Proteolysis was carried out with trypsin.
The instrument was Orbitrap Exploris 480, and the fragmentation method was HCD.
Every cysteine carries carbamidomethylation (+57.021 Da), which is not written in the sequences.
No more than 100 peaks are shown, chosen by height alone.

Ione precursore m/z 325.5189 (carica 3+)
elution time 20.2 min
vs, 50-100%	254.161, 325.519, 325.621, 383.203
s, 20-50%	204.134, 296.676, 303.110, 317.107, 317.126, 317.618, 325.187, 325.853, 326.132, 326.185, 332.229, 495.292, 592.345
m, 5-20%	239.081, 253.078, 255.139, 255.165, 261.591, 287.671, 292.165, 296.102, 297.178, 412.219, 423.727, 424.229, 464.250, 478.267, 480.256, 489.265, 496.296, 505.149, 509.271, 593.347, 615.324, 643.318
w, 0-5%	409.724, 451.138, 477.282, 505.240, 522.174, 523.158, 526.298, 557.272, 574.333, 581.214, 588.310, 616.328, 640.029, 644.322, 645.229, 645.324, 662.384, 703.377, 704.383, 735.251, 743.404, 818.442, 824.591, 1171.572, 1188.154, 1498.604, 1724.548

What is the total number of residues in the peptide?
8 residues long.

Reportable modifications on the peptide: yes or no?
No, none to report.

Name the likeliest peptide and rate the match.
1. RPEPYKGK 99%

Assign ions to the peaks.
y_2	204.134
b_2	254.161
b_2 isotope	255.165
int YK	292.165
y_5++	296.676
y_5++ isotope	297.178
p+++	325.519
p+++ isotope	325.853
p+++ 2nd isotope	326.185
y_3	332.229
b_3	383.203
y_7++	409.724
y_4-H2O	477.282
y_4-NH3	478.267
b_4	480.256
y_4	495.292
y_4 isotope	496.296
y_5	592.345
y_5 isotope	593.347
a_5	615.324
a_5 isotope	616.328
b_5	643.318
b_5 isotope	644.322
b_5 2nd isotope	645.324
y_6-H2O	703.377
y_6-H2O isotope	704.383
y_7	818.442